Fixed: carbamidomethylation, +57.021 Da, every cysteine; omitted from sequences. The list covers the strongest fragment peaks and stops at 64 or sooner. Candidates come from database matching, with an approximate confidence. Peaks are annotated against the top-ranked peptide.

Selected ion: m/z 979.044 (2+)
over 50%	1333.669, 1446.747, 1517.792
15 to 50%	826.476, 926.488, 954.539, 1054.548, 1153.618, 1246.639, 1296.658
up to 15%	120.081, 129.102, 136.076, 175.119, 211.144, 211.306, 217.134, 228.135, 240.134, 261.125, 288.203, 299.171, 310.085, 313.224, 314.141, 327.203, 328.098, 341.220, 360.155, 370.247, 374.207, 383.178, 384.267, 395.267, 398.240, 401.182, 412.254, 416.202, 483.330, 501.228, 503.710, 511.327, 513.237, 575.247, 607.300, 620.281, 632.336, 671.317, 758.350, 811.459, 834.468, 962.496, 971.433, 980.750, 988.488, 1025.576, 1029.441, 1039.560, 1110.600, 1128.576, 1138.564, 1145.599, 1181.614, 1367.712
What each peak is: 175.119: y1 | 211.144: int PL | 228.135: b3 | 288.203: y2 | 313.224: a4 | 327.203: int GGIV | 341.220: b4 | 483.330: a6 | 511.327: b6 | 826.476: y7 | 1128.576: y9-NH3 | 1145.599: y9 | 1246.639: y10 | 1333.669: y11 | 1446.747: y12 | 1517.792: y13
Possible sequences: {"LGGIVALSTW(+31.99)TPLAQELR": "90%"}
Elemental formula: C88H145N23O27 | Matched intensity: 52% | Bonds covered: 10 of 17 | Observed mass: 1956.073 Da

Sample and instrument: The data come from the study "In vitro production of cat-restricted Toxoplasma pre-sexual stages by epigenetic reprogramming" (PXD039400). The study covers Homo sapiens and Toxoplasma gondii RH. Conditions of this sample: strain: RH AP2XII-1 mAID / AP2XI-2 mAID; material: infected human foreskin fibroblast cells; genotype: AP2XII-1 and AP2XI-2 conditional double knockdown (auxin-inducible degron); treatment: indole-3-acetic acid (AP2 depletion); time: 48 h; medium: DMEM with 10% fetal bovine serum. Proteins were digested with trypsin. The mass spectrometer was Q Exactive HF.